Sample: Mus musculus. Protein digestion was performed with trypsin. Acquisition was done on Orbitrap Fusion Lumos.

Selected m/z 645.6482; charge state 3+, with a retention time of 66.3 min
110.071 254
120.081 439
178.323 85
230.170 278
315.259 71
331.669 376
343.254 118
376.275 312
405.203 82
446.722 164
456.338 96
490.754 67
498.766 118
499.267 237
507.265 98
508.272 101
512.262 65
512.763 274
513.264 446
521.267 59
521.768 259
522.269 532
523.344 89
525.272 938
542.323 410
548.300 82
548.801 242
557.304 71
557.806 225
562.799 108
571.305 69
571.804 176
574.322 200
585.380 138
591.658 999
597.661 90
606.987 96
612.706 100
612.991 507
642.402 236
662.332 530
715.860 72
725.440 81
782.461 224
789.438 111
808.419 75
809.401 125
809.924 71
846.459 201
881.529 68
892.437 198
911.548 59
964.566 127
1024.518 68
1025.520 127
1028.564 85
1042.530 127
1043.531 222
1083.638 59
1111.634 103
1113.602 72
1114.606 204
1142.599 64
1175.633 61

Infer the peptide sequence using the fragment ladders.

The precursor appears at m/z 645.6482 with charge 3+; its neutral mass is 1933.923 Da.

y ladder, read from the C-terminal end, beginning with water plus a proton (19.018):
y1 376.275: +357.257 = K(+229.16)
y2 525.272: +148.997 = C(+45.99)
y3 662.332: +137.060 = H
y4 809.401: +147.069 = F
Whole peptide (MH+) minus the last y ion: 1125.53 = an open gap

b-ion series, N-terminus onward, starting at 1.007 (a proton):
b1 343.254: +342.247 = L/I with the terminal +229.16
b2 456.338: +113.084 = L/I
b3 585.380: +129.042 = E
b4 642.402: +57.022 = G
b5 789.438: +147.036 = M(+15.99)
b6 846.459: +57.021 = G

b 846.459 plus y 809.401 differs from the neutral mass plus two protons by 280.08 = an open gap

Reading, N- to C-terminus: (tmt)-LLEGM(ox)G(280.08 Da)FHC(mmts)K(tmt) (unresolved stretches are given as masses). L is written for L/I.

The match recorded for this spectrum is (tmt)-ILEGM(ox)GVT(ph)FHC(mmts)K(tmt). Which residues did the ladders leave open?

VT(ph) accounts for the 280.08 gap (calc. 280.082).
Its calculated mass is 1933.927 Da, and the precursor gives 1933.923.

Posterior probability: 99%
Assigned peaks: 110.071 -> immonium H, 120.081 -> immonium F, 230.170 -> whole tag, 315.259 -> a1, 331.669 -> y3^2, 343.254 -> b1, 376.275 -> y1, 405.203 -> y4^2, 446.722 -> y5-H3PO4^2, 456.338 -> b2, 507.265 -> y2-H2O, 525.272 -> y2, 585.380 -> b3, 612.991 -> parent-H3PO4^3, 642.402 -> b4, 662.332 -> y3, 725.440 -> b5-CH4SO, 782.461 -> b6-CH4SO, 789.438 -> b5, 809.401 -> y4, 846.459 -> b6, 881.529 -> b7-CH4SO, 892.437 -> y5-H3PO4, 1028.564 -> b8-H3PO4, 1175.633 -> b9-H3PO4